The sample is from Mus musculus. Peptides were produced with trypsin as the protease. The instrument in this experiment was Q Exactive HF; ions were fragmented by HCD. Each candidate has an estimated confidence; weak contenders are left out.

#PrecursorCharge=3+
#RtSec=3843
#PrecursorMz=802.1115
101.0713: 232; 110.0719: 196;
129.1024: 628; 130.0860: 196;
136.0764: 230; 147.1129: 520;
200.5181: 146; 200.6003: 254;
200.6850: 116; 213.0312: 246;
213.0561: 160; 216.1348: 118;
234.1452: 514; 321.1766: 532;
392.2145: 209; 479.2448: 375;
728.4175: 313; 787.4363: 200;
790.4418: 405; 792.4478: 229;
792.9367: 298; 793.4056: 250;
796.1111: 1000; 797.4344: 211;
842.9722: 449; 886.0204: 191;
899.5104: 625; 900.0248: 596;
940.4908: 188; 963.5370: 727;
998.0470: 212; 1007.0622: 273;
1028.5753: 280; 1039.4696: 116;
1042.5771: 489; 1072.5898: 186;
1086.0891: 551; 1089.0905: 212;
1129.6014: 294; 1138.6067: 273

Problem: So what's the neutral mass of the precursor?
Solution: That works out to 2403.313 Da: (m/z − 1.00728) × 3.

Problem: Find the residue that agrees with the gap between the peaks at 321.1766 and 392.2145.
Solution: Spacing 71.0379 -> alanine (A), residue mass 71.0371.

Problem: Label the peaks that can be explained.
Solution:
mz,ion
147.1129,y1 +K
234.1452,y2 +S
321.1766,y3 +S
392.2145,y4 +A
479.2448,y5 +S
940.4908,y18++
1089.0905,y21++ +ALL
728.4175,b14++
792.4478,b15++ +Q
842.9722,b16++ +T
899.5104,b17++ +L
963.5370,b18++ +Q
1007.0622,b19++ +S
1042.5771,b20++ +A
1086.0891,b21++ +S
1129.6014,b22++ +S
129.1024,y1-H2O
130.0860,y1-NH3
216.1348,y2-H2O
998.0470,b19-H2O++
796.1111,parent-H2O+++
101.0713,immonium Q

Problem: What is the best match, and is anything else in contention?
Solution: ARALLTTGSLRVSEQTLQSASSK
Match confidence: secure

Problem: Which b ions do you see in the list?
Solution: b14, b15, b16, b17, b18, b19, b20, b21 and b22.

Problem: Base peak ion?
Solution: m/z 796.1111 corresponds to parent-H2O+++, i.e. the whole peptide after loss of water.